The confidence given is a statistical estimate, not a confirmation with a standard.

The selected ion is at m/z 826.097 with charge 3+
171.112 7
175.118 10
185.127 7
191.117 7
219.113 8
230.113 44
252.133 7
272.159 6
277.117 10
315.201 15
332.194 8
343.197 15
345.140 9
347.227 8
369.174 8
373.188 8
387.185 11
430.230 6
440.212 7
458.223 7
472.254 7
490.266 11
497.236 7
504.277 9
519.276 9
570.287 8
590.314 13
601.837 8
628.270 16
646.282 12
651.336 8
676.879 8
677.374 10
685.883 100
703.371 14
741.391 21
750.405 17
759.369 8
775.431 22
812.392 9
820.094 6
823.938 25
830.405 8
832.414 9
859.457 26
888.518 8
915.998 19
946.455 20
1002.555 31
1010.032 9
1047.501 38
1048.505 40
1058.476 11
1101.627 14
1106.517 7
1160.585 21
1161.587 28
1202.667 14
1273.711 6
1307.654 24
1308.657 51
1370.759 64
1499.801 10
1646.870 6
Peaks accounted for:
ion	m/z
y13^2	685.883
y13	1370.759
y9	1002.555
y16^2	859.457
y15^2	823.938
y7	775.431
y17^2	915.998
y14^2	750.405
b7-H2O	628.270
y11	1202.667
y10	1101.627
y6	590.314
b7	646.282
b4	387.185
internal FE	277.117
y13-NH3^2	677.374
y14	1499.801
internal GTDA	345.140
b9-H2O	812.392
y19^2	1010.032
y5	519.276
b8	759.369
y8	888.518
b4-H2O	369.174
internal AF	219.113
y3	347.227
b9	830.405
y13-H2O^2	676.879
internal LAF	332.194
y11^2	601.837
internal AGML	373.188
b11	1106.517
b2	171.112
internal LA	185.127
b5-H2O	440.212
b5	458.223
internal AF-CO	191.117
b6-H2O	497.236
b3	272.159
y12	1273.711
y15	1646.870
parent-H2O^3	820.094
a5	430.230
Best hit: LGTDAGMLAFEPATVNIK(+57.02)AGDTVK - 90%
Calculated mass: 2475.2679 Da; Cleavages seen: 18 of 23; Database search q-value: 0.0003

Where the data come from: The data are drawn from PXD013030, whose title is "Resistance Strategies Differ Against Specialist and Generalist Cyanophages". Recorded for this sample: organism: Synechococcus; treatment: cyanophage infection. Proteolysis: trypsin. Measured on Q Exactive (HCD).